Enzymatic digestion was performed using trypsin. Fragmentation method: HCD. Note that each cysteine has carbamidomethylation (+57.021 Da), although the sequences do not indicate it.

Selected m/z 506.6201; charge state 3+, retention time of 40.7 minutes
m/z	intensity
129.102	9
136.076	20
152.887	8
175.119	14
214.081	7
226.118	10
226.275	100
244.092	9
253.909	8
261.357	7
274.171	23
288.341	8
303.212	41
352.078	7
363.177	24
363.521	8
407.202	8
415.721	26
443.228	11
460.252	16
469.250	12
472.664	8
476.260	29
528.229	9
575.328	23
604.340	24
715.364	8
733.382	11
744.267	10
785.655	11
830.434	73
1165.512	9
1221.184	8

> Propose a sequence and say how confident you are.
PQHIVLPESVDKR
Est. probability: 99%

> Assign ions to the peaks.
ion	m/z
y1	175.119
y2	303.212
y5	604.340
y6	733.382
y7	830.434
y7^2	415.721
b2	226.118
b3	363.177
b4	476.260
b5	575.328
y6-H2O	715.364
internal PESVD	528.229

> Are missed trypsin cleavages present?
Yes; the enzyme missed 1, after K12.

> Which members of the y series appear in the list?
y1, y2, y5, y6 and y7.

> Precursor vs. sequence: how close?
The computed m/z is 506.6193; the error is therefore +1.5 ppm.